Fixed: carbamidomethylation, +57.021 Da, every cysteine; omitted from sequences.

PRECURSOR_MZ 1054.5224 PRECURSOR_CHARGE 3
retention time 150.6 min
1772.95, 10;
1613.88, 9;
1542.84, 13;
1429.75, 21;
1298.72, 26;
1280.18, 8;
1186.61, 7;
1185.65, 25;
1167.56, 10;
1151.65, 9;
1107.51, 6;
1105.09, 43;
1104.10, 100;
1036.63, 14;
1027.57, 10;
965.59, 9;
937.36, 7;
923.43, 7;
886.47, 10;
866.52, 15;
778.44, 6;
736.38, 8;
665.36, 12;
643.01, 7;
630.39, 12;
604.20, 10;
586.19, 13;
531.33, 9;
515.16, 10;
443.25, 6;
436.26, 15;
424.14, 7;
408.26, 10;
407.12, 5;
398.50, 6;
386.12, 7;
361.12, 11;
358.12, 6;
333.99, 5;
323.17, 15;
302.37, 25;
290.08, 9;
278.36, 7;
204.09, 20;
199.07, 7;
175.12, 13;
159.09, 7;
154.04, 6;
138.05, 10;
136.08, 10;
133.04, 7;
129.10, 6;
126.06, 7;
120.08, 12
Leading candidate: ENCEASTYPGPALSAALMFDAVHVVVSAVR
Confidence: secure, 99%
Next best: n/a
PTMs: only the fixed ones; Molecular formula: C138H217N37O44S2; Error: +4.2 ppm; Intensity explained: 59%; Bond coverage: 15 of 29; Measured neutral mass: 3160.545 Da
Marked peaks:
- 175.12: y1
- 531.33: y5
- 630.39: y6
- 866.52: y8
- 965.59: y9
- 1036.63: y10
- 1151.65: y11
- 1298.72: y12
- 1429.75: y13
- 1542.84: y14
- 1613.88: y15
- 886.47: y17(2+)
- 1104.10: y22(2+)
- 1185.65: y23(2+)
- 604.20: b5
- 386.12: b3-H2O
- 515.16: b4-H2O
- 586.19: b5-H2O
- 290.08: int. CE
- 323.17: int. PGPA
- 361.12: int. CEA
- 436.26: int. PGPAL
- 120.08: imm(F)
- 133.04: imm(C(cam))
- 136.08: imm(Y)

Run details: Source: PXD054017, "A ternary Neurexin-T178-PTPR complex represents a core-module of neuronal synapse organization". The study's record names Mus musculus and Rattus norvegicus. Sample details: material: brain membrane fraction; treatment: none (input membranes); method: Q Exactive HF-X, HCD top25. Peptides were generated by digestion with trypsin. Fragmentation type: HCD.